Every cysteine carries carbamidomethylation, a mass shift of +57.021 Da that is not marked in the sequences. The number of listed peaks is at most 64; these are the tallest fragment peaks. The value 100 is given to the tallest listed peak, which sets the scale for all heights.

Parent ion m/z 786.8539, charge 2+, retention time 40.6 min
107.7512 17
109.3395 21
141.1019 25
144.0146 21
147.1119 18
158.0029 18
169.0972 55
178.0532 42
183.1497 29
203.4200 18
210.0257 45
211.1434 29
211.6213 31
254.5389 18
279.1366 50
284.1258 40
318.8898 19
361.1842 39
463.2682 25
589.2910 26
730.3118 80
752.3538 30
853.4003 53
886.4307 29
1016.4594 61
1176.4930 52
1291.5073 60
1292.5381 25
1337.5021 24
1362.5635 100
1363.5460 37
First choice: IPADCYTYVEGER
Posterior probability: 99%
PTMs: only the fixed ones
Chemical formula: C68H101N17O24S
Monoisotopic mass: 1571.6926 Da
Mass error: +0.4 ppm
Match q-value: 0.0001
Precursor neutral mass: 1571.693 Da
Fragment ions:
107.7512 17 unknown
109.3395 21 unknown
141.1019 25 PA-CO internal
144.0146 21 unknown
147.1119 18 unknown
158.0029 18 unknown
169.0972 55 PA internal
178.0532 42 unknown
183.1497 29 a2
203.4200 18 unknown
210.0257 45 unknown
211.1434 29 b2
211.6213 31 unknown
254.5389 18 unknown
279.1366 50 unknown
284.1258 40 unknown
318.8898 19 unknown
361.1842 39 y3
463.2682 25 unknown
589.2910 26 y5
730.3118 80 y12^2+
752.3538 30 y6
853.4003 53 y7
886.4307 29 unknown
1016.4594 61 y8
1176.4930 52 y9
1291.5073 60 y10
1292.5381 25 unknown
1337.5021 24 unknown
1362.5635 100 y11
1363.5460 37 unknown

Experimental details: The sample was digested using trypsin. The spectra come from Q Exactive, and fragmentation was by HCD.